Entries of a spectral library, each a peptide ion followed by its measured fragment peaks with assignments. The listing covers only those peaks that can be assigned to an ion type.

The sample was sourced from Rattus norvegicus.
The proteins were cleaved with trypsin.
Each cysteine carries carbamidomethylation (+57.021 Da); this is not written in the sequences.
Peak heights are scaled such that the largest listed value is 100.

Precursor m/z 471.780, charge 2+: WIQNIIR
86.097 73 imm(L/I)
159.092 55 imm(W)
175.119 27 y1
272.176 65 a2
288.204 9 y2
356.194 9 int(IQN)
515.330 29 y4
626.362 17 y5-NH3
643.389 100 y5
756.473 55 y6
Probability: 98%

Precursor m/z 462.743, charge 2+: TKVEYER
84.045 7 imm(E-H2O)
84.081 22 imm(K-NH3)
175.119 17 y1
230.150 19 b2
412.219 12 y6++
467.226 19 y3
596.267 48 y4
695.336 100 y5
Probability: 99%

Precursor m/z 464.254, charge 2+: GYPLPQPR
70.066 57 imm(P)
86.097 19 imm(L/I)
136.076 24 imm(Y)
183.149 45 int(PL-CO)
193.097 37 a2
211.144 13 int(PL)
221.093 4 b2
226.118 6 int(PQ)
249.145 11 y4++
255.145 4 y2-NH3
272.172 8 y2
497.282 100 y4
610.367 11 y5
707.419 40 y6
Probability: 95%

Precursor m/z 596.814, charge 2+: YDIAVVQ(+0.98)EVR
86.097 100 imm(L/I)
136.076 64 imm(Y)
175.119 21 y1
251.103 30 a2
274.188 22 y2
279.098 41 b2
392.182 19 b3
532.273 17 y4
631.340 55 y5
730.409 65 y6
801.447 80 y7
914.530 24 y8
Probability: 95%